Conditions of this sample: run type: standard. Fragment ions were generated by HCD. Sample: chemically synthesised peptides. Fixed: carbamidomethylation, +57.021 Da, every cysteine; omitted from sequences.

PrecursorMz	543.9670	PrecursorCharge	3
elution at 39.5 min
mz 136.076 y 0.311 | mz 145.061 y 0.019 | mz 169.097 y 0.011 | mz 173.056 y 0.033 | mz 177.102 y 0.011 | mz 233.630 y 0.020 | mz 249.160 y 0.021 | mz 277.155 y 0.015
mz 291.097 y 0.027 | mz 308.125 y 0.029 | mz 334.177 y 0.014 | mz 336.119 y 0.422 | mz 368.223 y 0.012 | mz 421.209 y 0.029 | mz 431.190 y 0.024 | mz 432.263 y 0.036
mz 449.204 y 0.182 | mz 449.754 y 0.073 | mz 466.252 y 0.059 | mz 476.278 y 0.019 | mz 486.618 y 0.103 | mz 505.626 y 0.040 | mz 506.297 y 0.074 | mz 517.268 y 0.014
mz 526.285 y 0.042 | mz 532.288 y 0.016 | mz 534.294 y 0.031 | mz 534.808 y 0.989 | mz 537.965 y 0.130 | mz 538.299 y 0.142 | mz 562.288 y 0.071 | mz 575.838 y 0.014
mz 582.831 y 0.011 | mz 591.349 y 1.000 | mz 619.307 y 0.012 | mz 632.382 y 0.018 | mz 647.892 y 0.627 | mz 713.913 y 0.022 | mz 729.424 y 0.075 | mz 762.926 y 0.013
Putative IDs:
1) DGYILGIYRIPHGR, 0.99
Chemical formula: C75H116N22O19
Calculated mass: 1628.8787 Da
Backbone bonds with an ion: 10 of 13
Precursor neutral mass: 1628.879 Da
Annotated peaks: immonium Y (136.076) | a2 (145.061) | b2 (173.056) | y4 2+ (233.630) | int. YI-CO (249.160) | int. YI (277.155) | a3 (308.125) | int. GYI (334.177) | b3 (336.119) | y6 2+ (368.223) | a4 (421.209) | b4-H2O (431.190) | y11 3+ (432.263) | b4 (449.204) | y7 2+ (449.754) | y4 (466.252) | y12 3+ (486.618) | y13 3+ (505.626) | y8 2+ (506.297) | b9 2+ (526.285) | a5 (534.294) | y9 2+ (534.808) | p-H2O 3+ (537.965) | p-H2O 3+ M+1 (538.299) | b5 (562.288) | b10 2+ (582.831) | y10 2+ (591.349) | b6 (619.307) | y11 2+ (647.892) | y12 2+ (729.424)